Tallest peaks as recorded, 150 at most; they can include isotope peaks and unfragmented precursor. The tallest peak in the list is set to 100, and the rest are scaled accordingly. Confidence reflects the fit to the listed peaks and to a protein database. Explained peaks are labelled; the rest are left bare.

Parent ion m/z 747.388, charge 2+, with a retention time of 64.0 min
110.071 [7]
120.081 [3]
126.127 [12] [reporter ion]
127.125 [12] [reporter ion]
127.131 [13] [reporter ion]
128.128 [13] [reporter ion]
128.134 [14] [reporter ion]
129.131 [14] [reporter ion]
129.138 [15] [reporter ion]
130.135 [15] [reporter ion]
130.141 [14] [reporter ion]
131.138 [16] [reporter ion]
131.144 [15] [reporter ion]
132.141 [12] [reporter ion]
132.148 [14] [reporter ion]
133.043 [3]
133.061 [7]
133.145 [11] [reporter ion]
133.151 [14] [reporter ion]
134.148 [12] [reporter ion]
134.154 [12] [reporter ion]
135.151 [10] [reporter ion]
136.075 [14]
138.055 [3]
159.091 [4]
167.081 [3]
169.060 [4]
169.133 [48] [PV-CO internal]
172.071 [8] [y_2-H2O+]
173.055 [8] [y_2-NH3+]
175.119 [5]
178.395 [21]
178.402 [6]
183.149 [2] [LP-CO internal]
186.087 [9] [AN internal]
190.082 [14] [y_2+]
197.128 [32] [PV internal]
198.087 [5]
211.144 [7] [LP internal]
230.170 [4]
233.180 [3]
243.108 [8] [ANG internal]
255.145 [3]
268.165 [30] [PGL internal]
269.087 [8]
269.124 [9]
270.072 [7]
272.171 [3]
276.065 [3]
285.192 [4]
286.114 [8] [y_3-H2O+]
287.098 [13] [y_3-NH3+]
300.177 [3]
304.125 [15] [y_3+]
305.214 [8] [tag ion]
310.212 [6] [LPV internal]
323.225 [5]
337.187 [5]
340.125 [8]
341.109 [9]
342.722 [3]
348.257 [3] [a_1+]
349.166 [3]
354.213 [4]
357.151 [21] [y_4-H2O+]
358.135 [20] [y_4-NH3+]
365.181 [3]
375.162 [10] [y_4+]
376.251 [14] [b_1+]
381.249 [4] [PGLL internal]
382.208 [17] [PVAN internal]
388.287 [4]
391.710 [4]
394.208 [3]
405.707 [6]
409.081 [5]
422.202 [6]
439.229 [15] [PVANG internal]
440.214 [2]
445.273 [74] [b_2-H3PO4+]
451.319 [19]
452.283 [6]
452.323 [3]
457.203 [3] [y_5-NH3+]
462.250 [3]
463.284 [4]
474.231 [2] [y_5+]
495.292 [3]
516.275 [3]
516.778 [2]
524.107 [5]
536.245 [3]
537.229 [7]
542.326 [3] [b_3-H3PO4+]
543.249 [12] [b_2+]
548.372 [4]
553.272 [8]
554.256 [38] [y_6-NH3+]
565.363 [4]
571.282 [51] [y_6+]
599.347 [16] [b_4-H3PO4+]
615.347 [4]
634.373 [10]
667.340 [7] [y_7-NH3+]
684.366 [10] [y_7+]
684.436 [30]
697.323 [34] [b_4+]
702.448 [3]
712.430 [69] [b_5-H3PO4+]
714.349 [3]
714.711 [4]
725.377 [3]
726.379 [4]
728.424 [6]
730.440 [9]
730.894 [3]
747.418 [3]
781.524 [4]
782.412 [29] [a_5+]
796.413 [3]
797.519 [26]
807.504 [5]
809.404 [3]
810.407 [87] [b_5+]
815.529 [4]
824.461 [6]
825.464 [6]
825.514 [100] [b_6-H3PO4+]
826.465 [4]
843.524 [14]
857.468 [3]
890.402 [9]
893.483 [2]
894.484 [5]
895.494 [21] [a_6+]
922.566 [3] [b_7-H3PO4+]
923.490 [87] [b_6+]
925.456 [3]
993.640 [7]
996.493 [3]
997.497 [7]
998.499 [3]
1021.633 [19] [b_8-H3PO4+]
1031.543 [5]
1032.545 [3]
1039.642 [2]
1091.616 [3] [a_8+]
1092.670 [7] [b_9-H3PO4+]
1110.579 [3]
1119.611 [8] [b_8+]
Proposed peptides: {"[+304.2071]-AS[+79.9663]PGLLPVANGN": "high"}
Explained intensity: 72%
Bonds covered: 9 of 11
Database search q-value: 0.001
Protein match: Myocyte-specific enhancer factor 2D (MEF2D, Q14814)
Specificity: one end was not made by the enzyme

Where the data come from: The biological source of the sample is Homo sapiens. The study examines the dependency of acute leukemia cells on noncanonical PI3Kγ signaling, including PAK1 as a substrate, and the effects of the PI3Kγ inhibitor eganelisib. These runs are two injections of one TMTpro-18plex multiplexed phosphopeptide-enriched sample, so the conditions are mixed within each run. Sample conditions: extract: phosphopeptide enrichment (Fe-NTA). Enzyme used for proteolysis: trypsin. Acquired on Orbitrap Fusion Lumos with HCD.